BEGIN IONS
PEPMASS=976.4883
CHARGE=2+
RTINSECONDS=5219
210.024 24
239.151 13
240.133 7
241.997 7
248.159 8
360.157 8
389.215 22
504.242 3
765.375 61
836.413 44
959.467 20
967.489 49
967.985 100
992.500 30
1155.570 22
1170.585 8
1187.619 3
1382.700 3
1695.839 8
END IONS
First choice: QKANQNLYGVAPYQETK (90%)
Modified residues: none
Chemical formula: C86H134N24O28
Mass error: -9.2 ppm
Share of listed intensity explained: 81%
Cleavages seen: 7 of 16
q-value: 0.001
Precursor neutral mass: 1950.962 Da
Peak annotations: [(239.151, "b2-H2O"), (240.133, "b2-NH3"), (248.159, "y2"), (765.375, "y6"), (836.413, "y7"), (967.489, "parent-H2O++"), (967.985, "parent-NH3++"), (992.500, "y9"), (1155.570, "y10"), (1170.585, "b11-NH3"), (1187.619, "b11"), (1382.700, "y12"), (1695.839, "y15")]

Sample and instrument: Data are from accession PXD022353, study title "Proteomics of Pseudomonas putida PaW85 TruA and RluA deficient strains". The sample analysed here came from Pseudomonas putida KT2440. Digested with trypsin. The instrument in this experiment was LTQ Orbitrap XL.